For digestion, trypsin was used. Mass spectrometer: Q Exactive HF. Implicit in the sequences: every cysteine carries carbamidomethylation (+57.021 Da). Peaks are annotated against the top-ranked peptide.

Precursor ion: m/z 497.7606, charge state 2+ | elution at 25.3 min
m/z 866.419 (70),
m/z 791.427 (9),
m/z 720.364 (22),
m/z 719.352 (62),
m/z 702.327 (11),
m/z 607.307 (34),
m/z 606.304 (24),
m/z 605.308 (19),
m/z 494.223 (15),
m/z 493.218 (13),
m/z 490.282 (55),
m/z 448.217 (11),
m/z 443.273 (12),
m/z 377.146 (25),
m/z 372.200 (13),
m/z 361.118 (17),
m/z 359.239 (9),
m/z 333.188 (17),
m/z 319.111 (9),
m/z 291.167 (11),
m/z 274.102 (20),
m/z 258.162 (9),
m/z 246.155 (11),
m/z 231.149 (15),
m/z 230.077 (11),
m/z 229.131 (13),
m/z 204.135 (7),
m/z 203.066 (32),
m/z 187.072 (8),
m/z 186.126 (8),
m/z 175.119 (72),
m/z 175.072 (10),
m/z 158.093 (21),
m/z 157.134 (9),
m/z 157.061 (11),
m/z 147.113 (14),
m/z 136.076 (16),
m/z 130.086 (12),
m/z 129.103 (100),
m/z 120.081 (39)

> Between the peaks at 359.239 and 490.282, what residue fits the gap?
Observed 131.043, residue mass 131.040, matched to methionine (M).

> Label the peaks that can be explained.
175.12 (y1 +R) | 246.16 (y2 +A) | 359.24 (y3 +I) | 490.28 (y4 +M) | 605.31 (y5 +D) | 719.35 (y6 +N) | 866.42 (y7 +F) | 158.09 (y1-NH3) | 229.13 (y2-NH3) | 702.33 (y6-NH3) | 258.16 (b2-H2O) | 372.20 (b3-H2O) | 230.08 (int ND) | 361.12 (int NDM) | 377.15 (int FND) | 120.08 (imm(F))

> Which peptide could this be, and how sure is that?
KFNDMIAR
Assignment confidence: very strong
Likely interfering peptide: SDAIICTGR [z=2] - 203.07 (b2) | 274.10 (b3) | 333.19 (y3) | 493.22 (y4) | 606.30 (y5)